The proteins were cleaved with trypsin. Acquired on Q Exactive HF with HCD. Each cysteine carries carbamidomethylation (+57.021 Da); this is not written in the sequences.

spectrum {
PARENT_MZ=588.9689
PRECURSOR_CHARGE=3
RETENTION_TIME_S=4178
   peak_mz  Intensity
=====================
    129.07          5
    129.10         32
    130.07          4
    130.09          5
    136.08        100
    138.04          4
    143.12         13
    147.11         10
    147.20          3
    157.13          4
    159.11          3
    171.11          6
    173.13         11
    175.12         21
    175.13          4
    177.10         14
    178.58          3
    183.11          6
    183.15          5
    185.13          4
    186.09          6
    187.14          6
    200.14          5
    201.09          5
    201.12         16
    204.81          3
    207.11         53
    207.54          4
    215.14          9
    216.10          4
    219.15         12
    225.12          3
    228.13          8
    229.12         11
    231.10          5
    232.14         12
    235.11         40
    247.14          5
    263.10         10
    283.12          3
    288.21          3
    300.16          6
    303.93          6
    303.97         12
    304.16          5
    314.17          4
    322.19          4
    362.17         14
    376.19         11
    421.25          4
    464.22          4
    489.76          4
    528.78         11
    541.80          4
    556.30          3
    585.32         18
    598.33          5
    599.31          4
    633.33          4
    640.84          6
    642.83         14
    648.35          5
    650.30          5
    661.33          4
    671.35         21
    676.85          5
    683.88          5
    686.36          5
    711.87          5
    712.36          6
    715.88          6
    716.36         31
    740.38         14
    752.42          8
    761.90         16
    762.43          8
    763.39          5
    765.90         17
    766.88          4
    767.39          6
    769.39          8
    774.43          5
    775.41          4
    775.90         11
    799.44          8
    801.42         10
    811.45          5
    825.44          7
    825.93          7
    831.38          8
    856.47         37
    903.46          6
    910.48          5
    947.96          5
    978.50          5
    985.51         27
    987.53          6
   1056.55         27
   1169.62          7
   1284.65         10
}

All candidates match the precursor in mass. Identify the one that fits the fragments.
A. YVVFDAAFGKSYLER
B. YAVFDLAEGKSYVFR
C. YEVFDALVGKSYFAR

Option: B; peptide: YAVFDLAEGKSYVFR. Ion types: b and y; matched: 3 for A, 17 for B and 2 for C.

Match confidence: high
Fragment assignments: [(136.08, "Y immonium"), (143.12, "AV-28 internal"), (157.13, "LA-28 internal"), (171.11, "AV internal"), (175.12, "y1"), (185.13, "LA internal"), (201.09, "AE internal"), (201.12, "DL-28 internal"), (207.11, "a2"), (219.15, "VF-28 internal"), (229.12, "DL internal"), (235.11, "b2"), (247.14, "VF internal"), (263.10, "FD internal"), (300.16, "DLA internal"), (314.17, "LAE internal"), (322.19, "y2"), (362.17, "VFD internal"), (376.19, "FDL internal"), (421.25, "y3"), (528.78, "y9^2"), (585.32, "y10^2"), (642.83, "y11^2"), (671.35, "y5"), (716.36, "y12^2"), (765.90, "y13^2"), (799.44, "y6"), (801.42, "y14^2"), (856.47, "y7"), (985.51, "y8"), (1056.55, "y9"), (1169.62, "y10"), (1284.65, "y11")]